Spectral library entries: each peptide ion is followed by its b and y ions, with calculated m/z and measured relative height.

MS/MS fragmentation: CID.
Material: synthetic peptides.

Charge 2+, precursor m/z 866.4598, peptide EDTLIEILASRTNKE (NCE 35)
peak 245.08 I=5 = b2;
peak 276.16 I=4 = y2;
peak 346.12 I=15 = b3;
peak 390.20 I=5 = y3;
peak 459.21 I=19 = b4;
peak 491.25 I=9 = y4;
peak 516.30 I=2 = y9 2+;
peak 572.29 I=19 = b5;
peak 580.82 I=5 = y10 2+;
peak 621.34 I=2 = b11 2+;
peak 637.36 I=14 = y11 2+;
peak 647.35 I=27 = y5;
peak 671.86 I=3 = b12 2+;
peak 693.90 I=19 = y12 2+;
peak 701.34 I=46 = b6;
peak 728.89 I=5 = b13 2+;
peak 734.38 I=71 = y6;
peak 744.43 I=52 = y13 2+;
peak 792.93 I=11 = b14 2+;
peak 801.94 I=12 = y14 2+;
peak 805.42 I=94 = y7;
peak 814.42 I=34 = b7;
peak 918.50 I=100 = y8;
peak 927.50 I=16 = b8;
peak 998.54 I=16 = b9;
peak 1031.58 I=64 = y9;
peak 1085.57 I=5 = b10;
peak 1160.63 I=99 = y10;
peak 1241.67 I=33 = b11;
peak 1273.71 I=32 = y11;
peak 1342.72 I=19 = b12;
peak 1386.80 I=3 = y12;
peak 1456.76 I=22 = b13;
peak 1487.84 I=23 = y13

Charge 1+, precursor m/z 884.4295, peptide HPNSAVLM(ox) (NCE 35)
peak 279.14 I=24 = y2;
peak 349.16 I=1 = b3;
peak 378.21 I=11 = y3;
peak 436.19 I=3 = b4;
peak 449.24 I=6 = y4;
peak 507.23 I=10 = b5;
peak 536.27 I=7 = y5;
peak 606.30 I=41 = b6;
peak 650.32 I=100 = y6;
peak 719.38 I=88 = b7;
peak 747.37 I=94 = y7

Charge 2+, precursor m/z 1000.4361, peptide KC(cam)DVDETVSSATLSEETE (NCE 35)
peak 378.15 I=2 = y3;
peak 404.16 I=1 = b3;
peak 503.23 I=5 = b4;
peak 507.19 I=4 = y4;
peak 561.24 I=2 = b10 2+;
peak 594.23 I=19 = y5;
peak 618.26 I=7 = b5;
peak 647.28 I=1 = b12 2+;
peak 707.31 I=9 = y6;
peak 747.30 I=15 = b6;
peak 808.36 I=21 = y7;
peak 811.86 I=2 = b15 2+;
peak 848.35 I=17 = b7;
peak 876.39 I=13 = b16 2+;
peak 879.39 I=12 = y8;
peak 926.91 I=20 = b17 2+;
peak 947.41 I=100 = b8;
peak 966.43 I=13 = y9;
peak 1034.45 I=21 = b9;
peak 1053.46 I=41 = y10;
peak 1121.48 I=16 = b10;
peak 1152.53 I=9 = y11;
peak 1192.52 I=30 = b11;
peak 1253.57 I=9 = y12;
peak 1293.56 I=17 = b12;
peak 1382.62 I=3 = y13;
peak 1406.65 I=51 = b13;
peak 1493.68 I=9 = b14;
peak 1497.64 I=3 = y14;
peak 1622.72 I=7 = b15;
peak 1751.76 I=4 = b16

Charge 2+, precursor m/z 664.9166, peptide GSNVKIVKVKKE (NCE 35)
peak 259.10 I=7 = b3;
peak 276.16 I=9 = y2;
peak 358.17 I=6 = b4;
peak 404.25 I=10 = y3;
peak 463.30 I=1 = b9 2+;
peak 486.27 I=3 = b5;
peak 503.32 I=4 = y4;
peak 527.34 I=26 = b10 2+;
peak 535.87 I=2 = y9 2+;
peak 591.39 I=100 = b11 2+;
peak 592.89 I=8 = y10 2+;
peak 599.35 I=13 = b6;
peak 631.41 I=11 = y5;
peak 636.41 I=3 = y11 2+;
peak 698.42 I=10 = b7;
peak 730.48 I=12 = y6;
peak 826.51 I=6 = b8;
peak 843.57 I=17 = y7;
peak 925.58 I=21 = b9;
peak 971.66 I=15 = y8;
peak 1053.68 I=18 = b10

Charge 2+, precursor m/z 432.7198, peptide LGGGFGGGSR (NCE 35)
peak 171.11 I=34 = b2;
peak 175.12 I=13 = y1;
peak 217.11 I=2 = y5 2+;
peak 228.13 I=13 = b3;
peak 262.15 I=8 = y2;
peak 285.16 I=18 = b4;
peak 290.65 I=24 = y6 2+;
peak 319.17 I=48 = y3;
peak 347.67 I=33 = y8 2+;
peak 376.19 I=63 = y4;
peak 489.25 I=10 = b6;
peak 546.27 I=3 = b7;
peak 580.28 I=48 = y6;
peak 603.29 I=1 = b8;
peak 637.31 I=24 = y7;
peak 690.32 I=2 = b9;
peak 694.33 I=100 = y8;
peak 751.35 I=77 = y9

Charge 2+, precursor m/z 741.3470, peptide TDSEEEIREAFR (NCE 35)
peak 393.22 I=42 = y3;
peak 396.23 I=50 = y6 2+;
peak 460.75 I=42 = y7 2+;
peak 522.27 I=42 = y4;
peak 525.27 I=100 = y8 2+;
peak 589.79 I=8 = y9 2+;
peak 633.31 I=42 = y10 2+;
peak 691.24 I=8 = b6;
peak 791.45 I=17 = y6;
peak 960.43 I=17 = b8;
peak 1089.47 I=33 = b9;
peak 1160.51 I=17 = b10;
peak 1307.57 I=42 = b11

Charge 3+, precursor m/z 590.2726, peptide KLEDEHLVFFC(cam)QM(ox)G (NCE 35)
peak 223.07 I=11 = y2;
peak 351.13 I=5 = y3;
peak 433.22 I=5 = b7 2+;
peak 482.76 I=11 = b8 2+;
peak 486.26 I=14 = b4;
peak 511.16 I=8 = y4;
peak 556.29 I=19 = b9 2+;
peak 629.83 I=14 = b10 2+;
peak 642.28 I=5 = y10 2+;
peak 658.23 I=5 = y5;
peak 709.84 I=35 = b11 2+;
peak 773.87 I=100 = b12 2+;
peak 805.30 I=5 = y6

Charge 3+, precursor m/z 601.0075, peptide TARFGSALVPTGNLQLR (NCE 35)
peak 288.20 I=1 = y2;
peak 402.72 I=15 = b8 2+;
peak 416.26 I=3 = y3;
peak 449.76 I=100 = y8 2+;
peak 452.26 I=83 = b9 2+;
peak 499.29 I=10 = y9 2+;
peak 500.78 I=3 = b10 2+;
peak 529.35 I=2 = y4;
peak 551.31 I=3 = b11 2+;
peak 579.82 I=3 = b12 2+;
peak 643.39 I=2 = y5;
peak 691.35 I=3 = b7;
peak 693.38 I=3 = b14 2+;
peak 700.41 I=4 = y6;
peak 757.41 I=3 = b15 2+;
peak 801.46 I=3 = y7;
peak 804.44 I=21 = b8;
peak 813.95 I=2 = b16 2+;
peak 814.97 I=3 = y15 2+;
peak 898.51 I=65 = y8;
peak 903.50 I=60 = b9;
peak 997.58 I=1 = y9

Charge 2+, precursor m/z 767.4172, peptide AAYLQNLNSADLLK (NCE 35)
peak 260.20 I=6 = y2;
peak 306.14 I=21 = b3;
peak 373.28 I=9 = y3;
peak 419.23 I=19 = b4;
peak 488.31 I=24 = y4;
peak 494.28 I=1 = y9 2+;
peak 547.29 I=18 = b5;
peak 558.31 I=6 = y10 2+;
peak 559.34 I=15 = y5;
peak 614.85 I=21 = y11 2+;
peak 646.38 I=35 = y6;
peak 661.33 I=15 = b6;
peak 696.38 I=63 = y12 2+;
peak 731.90 I=4 = y13 2+;
peak 760.42 I=59 = y7;
peak 774.41 I=10 = b7;
peak 873.50 I=41 = y8;
peak 888.46 I=12 = b8;
peak 975.49 I=6 = b9;
peak 987.55 I=100 = y9;
peak 1046.53 I=12 = b10;
peak 1115.61 I=75 = y10;
peak 1161.55 I=11 = b11;
peak 1228.69 I=20 = y11;
peak 1274.64 I=19 = b12;
peak 1387.72 I=26 = b13;
peak 1391.75 I=2 = y12

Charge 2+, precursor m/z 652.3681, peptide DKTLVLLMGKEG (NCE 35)
peak 244.13 I=10 = b2;
peak 317.67 I=12 = y6 2+;
peak 333.18 I=5 = y3;
peak 345.18 I=5 = b3;
peak 374.21 I=12 = y7 2+;
peak 390.20 I=10 = y4;
peak 423.74 I=5 = y8 2+;
peak 457.77 I=5 = b8 2+;
peak 458.26 I=17 = b4;
peak 480.28 I=5 = y9 2+;
peak 486.28 I=31 = b9 2+;
peak 521.24 I=29 = y5;
peak 550.33 I=7 = b10 2+;
peak 557.33 I=19 = b5;
peak 594.85 I=40 = y11 2+;
peak 614.85 I=55 = b11 2+;
peak 634.32 I=100 = y6;
peak 670.41 I=12 = b6;
peak 747.41 I=40 = y7;
peak 783.50 I=21 = b7;
peak 846.48 I=24 = y8;
peak 914.54 I=21 = b8;
peak 959.56 I=19 = y9;
peak 971.56 I=5 = b9;
peak 1060.61 I=24 = y10;
peak 1099.65 I=14 = b10

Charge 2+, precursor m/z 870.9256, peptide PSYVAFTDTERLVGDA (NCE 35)
peak 348.16 I=6 = b3;
peak 361.17 I=3 = y4;
peak 447.22 I=11 = b4;
peak 474.26 I=2 = y5;
peak 518.26 I=12 = b5;
peak 612.30 I=2 = y11 2+;
peak 630.36 I=8 = y6;
peak 634.30 I=38 = b11 2+;
peak 665.33 I=14 = b6;
peak 690.84 I=100 = b12 2+;
peak 697.35 I=4 = y13 2+;
peak 740.38 I=36 = b13 2+;
peak 759.40 I=17 = y7;
peak 766.38 I=6 = b7;
peak 768.89 I=21 = b14 2+;
peak 778.88 I=7 = y14 2+;
peak 822.40 I=4 = y15 2+;
peak 826.40 I=79 = b15 2+;
peak 860.45 I=10 = y8;
peak 881.40 I=5 = b8;
peak 975.47 I=17 = y9;
peak 982.45 I=5 = b9;
peak 1076.52 I=32 = y10;
peak 1111.49 I=4 = b10;
peak 1223.59 I=36 = y11;
peak 1267.60 I=9 = b11;
peak 1294.63 I=30 = y12;
peak 1380.68 I=16 = b12;
peak 1393.70 I=8 = y13;
peak 1479.75 I=5 = b13;
peak 1556.76 I=1 = y14

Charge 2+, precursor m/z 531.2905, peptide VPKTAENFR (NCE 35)
peak 197.13 I=8 = b2;
peak 325.22 I=12 = b3;
peak 426.27 I=4 = b4;
peak 433.23 I=100 = y7 2+;
peak 436.23 I=12 = y3;
peak 481.76 I=92 = y8 2+;
peak 565.27 I=8 = y4;
peak 626.35 I=8 = b6;
peak 636.31 I=23 = y5;
peak 737.36 I=54 = y6;
peak 865.45 I=23 = y7